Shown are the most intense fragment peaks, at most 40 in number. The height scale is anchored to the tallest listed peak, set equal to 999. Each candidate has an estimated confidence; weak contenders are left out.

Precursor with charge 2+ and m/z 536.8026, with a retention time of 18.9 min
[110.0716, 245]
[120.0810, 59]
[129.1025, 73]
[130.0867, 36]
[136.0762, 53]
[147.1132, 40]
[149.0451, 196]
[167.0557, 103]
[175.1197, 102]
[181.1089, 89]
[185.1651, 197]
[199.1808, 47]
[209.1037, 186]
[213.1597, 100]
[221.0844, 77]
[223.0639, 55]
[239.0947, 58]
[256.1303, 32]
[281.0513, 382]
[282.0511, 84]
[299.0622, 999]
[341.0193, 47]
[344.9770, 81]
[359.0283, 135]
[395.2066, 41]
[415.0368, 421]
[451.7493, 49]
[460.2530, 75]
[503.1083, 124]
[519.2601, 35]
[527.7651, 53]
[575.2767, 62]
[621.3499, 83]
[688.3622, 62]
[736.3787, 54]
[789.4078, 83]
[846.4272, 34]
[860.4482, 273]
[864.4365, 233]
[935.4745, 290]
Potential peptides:
  LVATIDGIDR (0.98)
PTMs: none
Calculated monoisotopic mass: 1071.5924 Da
Mass error: -1.7 ppm
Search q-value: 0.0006
Order taken from the database: L1-V2, G7-D9
Fragment matches: 860.4482 (y8+), 185.1651 (a2+), 175.1197 (y1+), 213.1597 (b2+), 789.4078 (y7+), 460.2530 (y4+), 688.3622 (y6+), 575.2767 (y5+), 395.2066 (y7++)

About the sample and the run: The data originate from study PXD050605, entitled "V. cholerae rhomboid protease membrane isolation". This sample is of Vibrio cholerae O1 biovar El Tor str. N16961 origin. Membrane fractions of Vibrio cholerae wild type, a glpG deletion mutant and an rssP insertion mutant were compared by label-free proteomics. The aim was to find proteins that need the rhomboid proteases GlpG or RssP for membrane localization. Cells lysed by French Press, membranes pelleted by ultracentrifugation, SDS-PAGE gel cut into 10 bands, in-gel trypsin digestion, nanoLC-MS/MS on Orbitrap Fusion Lumos, data-dependent acquisition. Conditions of this sample: strain: N16961; material: membrane fraction; fraction: gel band 10. The sample was digested using trypsin. For these measurements the instrument was Orbitrap Fusion Lumos.